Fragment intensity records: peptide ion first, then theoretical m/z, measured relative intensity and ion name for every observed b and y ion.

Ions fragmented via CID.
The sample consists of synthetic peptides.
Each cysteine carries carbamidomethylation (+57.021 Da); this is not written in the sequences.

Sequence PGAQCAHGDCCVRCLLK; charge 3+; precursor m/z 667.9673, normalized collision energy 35
928.39:100 (b16(2+));640.80:67 (y10(2+));894.35:65 (b9);554.77:57 (y8(2+));824.86:49 (y13(2+));952.92:34 (y16(2+));
871.85:32 (b15(2+));924.41:30 (y15(2+));709.33:28 (y11(2+));744.85:20 (y12(2+));722.30:18 (b7);657.24:14 (b12(2+));
689.41:11 (y5);612.29:10 (y9(2+));735.30:10 (b13(2+));607.71:9 (b11(2+));585.24:9 (b6);779.33:9 (b8);
948.51:9 (y7);788.48:8 (y6);226.12:8 (b3);533.31:8 (y4);354.18:7 (b4);1108.54:7 (y8);
447.68:6 (b9(2+));514.21:5 (b5);527.70:5 (b10(2+));260.20:4 (y2);474.76:4 (y7(2+));390.17:4 (b8(2+));
373.28:4 (y3);361.66:2 (b7(2+));1280.59:2 (y10);267.16:2 (y4(2+));1223.57:1 (y9);345.21:1 (y5(2+));
1417.65:1 (y11);1648.72:1 (y13)

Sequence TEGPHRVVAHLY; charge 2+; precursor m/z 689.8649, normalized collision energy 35
599.33:100 (b11(2+));542.79:72 (b10(2+));574.82:43 (y10(2+));947.51:32 (b9);876.47:27 (b8);503.26:14 (y4);
432.22:14 (y3);1084.56:9 (b10);777.40:6 (b7);474.26:5 (b9(2+));295.17:4 (y2);546.31:4 (y9(2+));
602.33:4 (y5);857.50:4 (y7);678.33:4 (b6);522.23:2 (b5);438.74:2 (b8(2+));497.78:2 (y8(2+));
701.40:2 (y6);639.34:1 (y11(2+));1148.63:1 (y10);231.10:1 (b2);389.20:1 (b7(2+));994.56:1 (y8);
385.17:1 (b4);1091.61:1 (y9);288.12:1 (b3);1197.65:1 (b11)

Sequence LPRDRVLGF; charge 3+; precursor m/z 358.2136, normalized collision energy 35
454.28:100 (b8(2+));425.77:50 (b7(2+));480.27:38 (y8(2+));166.09:15 (y1);223.11:12 (y2);369.22:3 (b6(2+));
319.69:2 (b5(2+));431.75:2 (y7(2+));336.19:1 (y3);241.64:1 (b4(2+));482.27:1 (b4);211.14:1 (b2);
591.36:1 (y5);296.18:1 (y5(2+));435.26:1 (y4);706.39:1 (y6);184.13:1 (b3(2+))

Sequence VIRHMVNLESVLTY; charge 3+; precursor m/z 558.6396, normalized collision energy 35
746.92:100 (b13(2+));696.40:78 (b12(2+));639.85:16 (b11(2+));283.13:14 (y2);182.08:12 (y1);368.72:11 (b6(2+));
369.26:11 (b3);590.32:4 (b10(2+));425.74:4 (b7(2+));506.32:4 (b4);482.28:3 (b8(2+));319.18:2 (b5(2+));
396.21:2 (y3);637.36:2 (b5);736.43:1 (b6);495.28:1 (y4);213.16:1 (b2);185.13:1 (b3(2+));
253.66:1 (b4(2+));711.36:1 (y6);850.47:1 (b7);731.38:1 (y12(2+));653.33:1 (y11(2+));938.48:1 (y8);
824.44:1 (y7);963.56:1 (b8);1092.60:1 (b9);1278.70:1 (b11);1179.63:1 (b10);1168.59:1 (y10)

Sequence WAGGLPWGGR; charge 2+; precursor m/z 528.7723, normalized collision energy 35
572.29:100 (y5);799.42:66 (y8);485.25:47 (b5);258.12:14 (b2);870.46:7 (y9);289.16:6 (y3);
685.38:6 (y6);742.40:5 (y7);372.17:3 (b4);315.15:3 (b3);475.24:2 (y4);286.65:2 (y5(2+));
768.38:2 (b7);582.30:1 (b6);232.14:1 (y2);175.12:1 (y1);400.21:1 (y8(2+));882.43:1 (b9);
825.40:1 (b8);435.73:1 (y9(2+));343.19:1 (y6(2+))

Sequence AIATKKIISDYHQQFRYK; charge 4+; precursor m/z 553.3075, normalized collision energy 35
521.32:100 (b10(2+));585.30:90 (y8(2+));686.33:71 (y10(2+));652.35:34 (y15(3+));799.41:26 (y12(2+));799.44:26 (b14(2+));
742.87:25 (y11(2+));671.38:24 (b12(2+));863.46:23 (y13(2+));713.73:22 (y17(3+));533.28:19 (y12(3+));533.29:19 (b14(3+));
613.35:18 (y4);613.40:18 (b6);503.76:15 (y7(2+));495.58:14 (y11(3+));185.13:11 (b2);490.61:11 (b13(3+));
642.81:11 (y9(2+));435.24:10 (y6(2+));741.40:9 (y5);726.49:7 (b7);485.31:6 (b5);869.46:5 (y6);
390.53:5 (y8(3+));466.28:5 (y3);839.57:5 (b8);735.41:4 (b13(2+));420.29:3 (b8(2+));357.21:3 (b4);
363.75:3 (b7(2+));575.97:3 (y13(3+));463.81:3 (b9(2+));447.92:3 (b12(3+));256.17:2 (b3);927.50:2 (y14(2+));
602.85:2 (b11(2+));310.18:2 (y2);582.32:2 (b15(3+));371.21:1 (y5(2+));1041.63:1 (b10);307.18:1 (y4(2+));
307.21:1 (b6(2+));242.83:1 (b7(3+));243.16:1 (b5(2+));926.60:1 (b9);1006.52:1 (y7);872.97:1 (b15(2+));
402.24:1 (b11(3+));205.12:1 (y4(3+));205.14:1 (b6(3+));1169.59:1 (y8);1371.64:1 (y10);1013.55:1 (y16(2+))

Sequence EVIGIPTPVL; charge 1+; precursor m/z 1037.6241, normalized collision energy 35
526.32:100 (y5);906.53:26 (b9);328.22:17 (y3);710.41:12 (b7);696.43:11 (y7);512.31:11 (b5);
809.51:11 (y8);399.22:4 (b4);639.41:3 (y6);429.27:1 (y4);609.36:1 (b6);807.46:1 (b8);
908.58:1 (y9);342.20:1 (b3)

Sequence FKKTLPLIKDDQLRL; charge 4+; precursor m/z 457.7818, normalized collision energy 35
404.24:100 (y10(3+));404.27:100 (b3);605.86:71 (y10(2+));618.40:14 (b5);500.79:14 (y8(2+));309.70:13 (b5(2+));
433.93:12 (b11(3+));557.33:10 (y9(2+));401.29:7 (y3);529.35:6 (y4);471.31:5 (b8(2+));518.32:5 (y13(3+));
561.02:5 (y14(3+));414.77:5 (b7(2+));358.23:4 (b6(2+));288.20:4 (y2);444.25:3 (y7(2+));759.40:3 (y6);
296.50:3 (y7(3+));276.17:2 (b2);441.94:2 (y11(3+));566.34:1 (b14(3+));395.58:1 (b10(3+));644.37:1 (y5);
887.49:1 (y7);505.31:1 (b4);592.87:1 (b10(2+));662.40:1 (y11(2+));714.42:1 (b12(2+));650.39:1 (b11(2+));
371.89:1 (y9(3+));1000.58:1 (y8);535.36:1 (b9(2+));715.45:1 (b6);357.24:1 (b9(3+));322.69:1 (y5(2+));
712.93:1 (y12(2+));476.61:1 (b12(3+));334.20:1 (y8(3+));380.20:1 (y6(2+));514.31:1 (b13(3+));169.11:1 (b4(3+));
265.18:1 (y4(2+));253.16:1 (b4(2+));828.53:1 (b7);201.15:1 (y3(2+));475.62:1 (y12(3+));941.62:1 (b8);
841.02:1 (y14(2+));132.10:1 (y1);206.80:1 (b5(3+));1113.66:1 (y9)

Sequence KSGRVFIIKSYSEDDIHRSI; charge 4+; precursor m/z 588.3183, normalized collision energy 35
741.39:100 (y19(3+));863.44:72 (b15(2+));512.29:58 (y4);740.39:56 (b19(3+));740.40:56 (y6);661.30:50 (y11(2+));
313.19:42 (y5(2+));855.43:32 (y7);725.35:28 (y12(2+));375.24:23 (y3);256.65:23 (y4(2+));575.97:20 (b15(3+));
901.56:18 (b8);515.33:18 (b9(2+));370.71:15 (y6(2+));536.26:15 (y9(2+));919.99:15 (b16(2+));748.42:14 (b13(2+));
711.38:13 (b18(3+));451.28:12 (b8(2+));483.90:12 (y12(3+));781.89:12 (y13(2+));625.38:11 (y5);805.93:11 (b14(2+));
528.33:10 (b5);712.38:10 (y18(3+));788.48:10 (b7);659.35:10 (b17(3+));558.85:10 (b10(2+));559.29:9 (y14(3+));
428.22:8 (y7(2+));675.39:7 (b6);617.79:7 (y10(2+));499.28:7 (b13(3+));613.66:6 (b16(3+));394.74:5 (b7(2+));
838.44:5 (y14(2+));456.27:4 (b12(3+));640.38:4 (b11(2+));441.21:4 (y11(3+));1071.51:4 (y9);427.26:3 (b11(3+));
372.90:3 (b10(3+));357.84:3 (y9(3+));984.47:3 (y8);1029.66:3 (b9);412.19:3 (y10(3+));641.34:2 (y16(3+));
219.13:2 (y2);338.20:2 (b6(2+));1321.60:2 (y11);247.47:2 (y6(3+));961.50:2 (y16(2+));988.52:2 (b17(2+));
693.37:1 (y17(3+));343.89:1 (b9(3+));301.19:1 (b8(3+));216.13:1 (b2);285.82:1 (y7(3+));1234.57:1 (y10);
273.16:1 (b3);209.13:1 (y5(3+));1039.56:1 (y17(2+));215.13:1 (b4(2+));188.12:1 (y3(2+));176.78:1 (b5(3+));
1066.57:1 (b18(2+));1449.70:1 (y12);171.44:1 (y4(3+));1279.75:1 (b11)

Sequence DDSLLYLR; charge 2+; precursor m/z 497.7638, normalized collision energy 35
564.35:100 (y4);451.27:92 (y3);544.26:44 (b5);764.47:25 (y6);431.18:25 (b4);288.20:20 (y2);
677.43:18 (y5);231.06:12 (b2);707.32:12 (b6);318.09:12 (b3);820.41:9 (b7);175.12:6 (y1);
382.74:5 (y6(2+));339.22:1 (y5(2+));879.49:1 (y7)

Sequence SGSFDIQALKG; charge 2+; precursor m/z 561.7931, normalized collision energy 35
919.45:100 (b9);204.13:43 (y2);744.43:43 (y7);516.31:35 (y5);388.26:33 (y4);891.49:30 (y8);
629.40:24 (y6);735.33:19 (b7);489.77:19 (y9(2+));607.27:18 (b6);524.28:16 (b10(2+));317.22:14 (y3);
806.37:14 (b8);494.19:13 (b5);978.53:8 (y9);232.09:7 (b3);446.25:4 (y8(2+));379.16:3 (b4);
518.28:2 (y10(2+));315.20:1 (y6(2+));1035.55:1 (y10);1047.55:1 (b10)

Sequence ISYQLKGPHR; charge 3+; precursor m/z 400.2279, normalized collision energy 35
499.78:100 (y8(2+));543.30:88 (y9(2+));201.12:8 (b2);466.25:6 (y4);175.12:3 (y1);418.25:3 (y7(2+));
354.22:3 (y6(2+));409.23:2 (y3);512.78:2 (b9(2+));492.25:2 (b4);297.68:2 (y5(2+));233.63:2 (y4(2+));
367.22:1 (b6(2+));312.18:1 (y2);594.35:1 (y5);707.43:1 (y6);605.33:1 (b5);733.42:1 (b6);
156.59:1 (y2(2+));205.12:1 (y3(2+));444.25:1 (b8(2+));395.73:1 (b7(2+));835.49:1 (y7);790.45:1 (b7);
887.50:1 (b8)